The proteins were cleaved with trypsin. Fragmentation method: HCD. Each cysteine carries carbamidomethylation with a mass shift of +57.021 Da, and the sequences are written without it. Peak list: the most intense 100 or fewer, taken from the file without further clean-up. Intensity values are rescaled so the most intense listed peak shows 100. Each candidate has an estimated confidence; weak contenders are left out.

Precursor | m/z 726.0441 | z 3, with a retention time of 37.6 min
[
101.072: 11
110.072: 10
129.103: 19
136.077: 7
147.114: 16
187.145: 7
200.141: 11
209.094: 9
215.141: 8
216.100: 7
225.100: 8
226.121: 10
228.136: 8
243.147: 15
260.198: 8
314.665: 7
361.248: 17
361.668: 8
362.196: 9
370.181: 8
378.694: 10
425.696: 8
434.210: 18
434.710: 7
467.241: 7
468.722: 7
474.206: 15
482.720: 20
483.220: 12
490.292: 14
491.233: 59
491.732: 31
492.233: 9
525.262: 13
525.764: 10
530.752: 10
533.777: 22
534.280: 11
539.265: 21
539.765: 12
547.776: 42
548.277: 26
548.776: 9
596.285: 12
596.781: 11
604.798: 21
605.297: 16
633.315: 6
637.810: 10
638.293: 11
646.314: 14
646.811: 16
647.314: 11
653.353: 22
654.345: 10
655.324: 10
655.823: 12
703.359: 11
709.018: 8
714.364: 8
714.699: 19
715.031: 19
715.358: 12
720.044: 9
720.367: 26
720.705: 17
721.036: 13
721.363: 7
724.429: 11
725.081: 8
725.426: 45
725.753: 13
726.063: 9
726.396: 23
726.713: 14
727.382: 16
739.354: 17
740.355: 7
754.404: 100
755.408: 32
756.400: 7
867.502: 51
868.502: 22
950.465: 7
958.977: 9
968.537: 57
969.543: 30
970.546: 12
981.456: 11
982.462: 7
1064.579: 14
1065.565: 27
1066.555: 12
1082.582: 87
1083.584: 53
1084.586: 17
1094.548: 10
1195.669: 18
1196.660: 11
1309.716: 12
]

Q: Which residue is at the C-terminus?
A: Lysine [K].

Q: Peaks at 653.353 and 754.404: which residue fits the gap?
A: Delta = 101.051; match: threonine (T) (residue mass 101.048).

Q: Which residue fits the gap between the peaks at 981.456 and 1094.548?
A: Delta = 113.092; match: leucine or isoleucine (L/I) (residue mass 113.084).

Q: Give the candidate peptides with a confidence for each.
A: {"NKHSSGQQNLNTITYETLK": "99%"}

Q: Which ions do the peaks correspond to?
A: Imm-Q (101.072); Imm-H (110.072); y1-H2O (129.103); Imm-Y (136.077); y1 (147.114); int(TI-CO) (187.145); int(NL-CO) (200.141); int(TI) (215.141); int(NT) (216.100); int(HS) (225.100); b2-NH3 (226.121); int(NL) (228.136); b2 (243.147); y2 (260.198); y3 (361.248); b7-NH3++ (361.668); b3-H2O (362.196); b7++ (370.181); b8-NH3++ (425.696); b8++ (434.210); b8++ iso1 (434.710); b4 (467.241); b9-NH3++ (482.720); b9-NH3++ iso1 (483.220); y4 (490.292); b9++ (491.233); b9++ iso1 (491.732); b9++ iso2 (492.233); b10-NH3++ (539.265); b10-NH3++ iso1 (539.765); b10++ (547.776); b10++ iso1 (548.277); b10++ iso2 (548.776); b11-NH3++ (596.285); b11-NH3++ iso1 (596.781); b11++ (604.798); b11++ iso1 (605.297); b12-H2O++ (646.314); b12-NH3++ (646.811); b12-NH3++ iso1 (647.314); y5 (653.353); b12++ (655.324); b12++ iso1 (655.823); precursor-H2O+++ (720.044); precursor-NH3+++ (720.367); precursor-NH3+++ iso1 (720.705); precursor-NH3+++ iso2 (721.036); b7 (739.354); b7 iso1 (740.355); y6 (754.404); y6 iso1 (755.408); y8 (968.537); y8 iso1 (969.543); y8 iso2 (970.546); b9 (981.456); b9 iso1 (982.462); y9-H2O (1064.579); y9-NH3 (1065.565); a10 (1066.555); y9 (1082.582); y9 iso1 (1083.584); y9 iso2 (1084.586); b10 (1094.548); y10 (1195.669); y11 (1309.716)

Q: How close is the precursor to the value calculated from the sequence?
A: Using the theoretical m/z of 726.0379, one obtains an error of +8.5 ppm.

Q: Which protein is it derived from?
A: DNA-directed RNA polymerase III subunit RPC9 (CRCP, O75575), residues 33 to 51.

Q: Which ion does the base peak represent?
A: Peak m/z 754.404 -> y6: the last 6 residues (TYETLK), charge 1+.

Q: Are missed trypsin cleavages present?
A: The number of missed sites is 1: after K2.